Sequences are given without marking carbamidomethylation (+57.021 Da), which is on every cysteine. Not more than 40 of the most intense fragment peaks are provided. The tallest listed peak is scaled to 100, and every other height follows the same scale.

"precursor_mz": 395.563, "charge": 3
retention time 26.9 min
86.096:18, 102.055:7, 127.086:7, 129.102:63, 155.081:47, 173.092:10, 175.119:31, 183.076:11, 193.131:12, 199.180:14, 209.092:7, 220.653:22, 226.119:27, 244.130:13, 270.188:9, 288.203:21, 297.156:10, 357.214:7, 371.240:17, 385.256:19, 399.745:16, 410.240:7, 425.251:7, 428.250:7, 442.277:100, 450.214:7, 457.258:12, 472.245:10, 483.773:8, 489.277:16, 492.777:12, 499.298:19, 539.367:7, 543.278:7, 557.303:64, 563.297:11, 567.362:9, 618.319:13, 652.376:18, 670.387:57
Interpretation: LRTPVENSLR
Est. probability: 0.99
Calculated monoisotopic mass: 1183.6673 Da
Bond coverage: 5 of 9
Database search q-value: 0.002
Measured neutral mass: 1183.667 Da
Order not shown by the fragments: L1-T3, P4-V5, N7-S8
What each peak is:
- immonium L/I, 86.10
- immonium E, 102.06
- b2-NH3++, 127.09
- y1, 175.12
- y2, 288.20
- b3, 371.24
- y4, 489.28
- a5, 539.37
- b5, 567.36
- y5, 618.32
Another precursor seems to contribute: EAADKLDGPLR (3+), giving y3 385.26, y4 442.28, y5 557.30, y6 670.39

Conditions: In terms of species, the sample is from Lathyrus oleraceus. Conditions of this sample: material: chloroplast membrane fraction; extract: sucrose gradient membrane fraction, in-gel tryptic digest. Digested with trypsin. Measurements were performed with Orbitrap Eclipse as the instrument.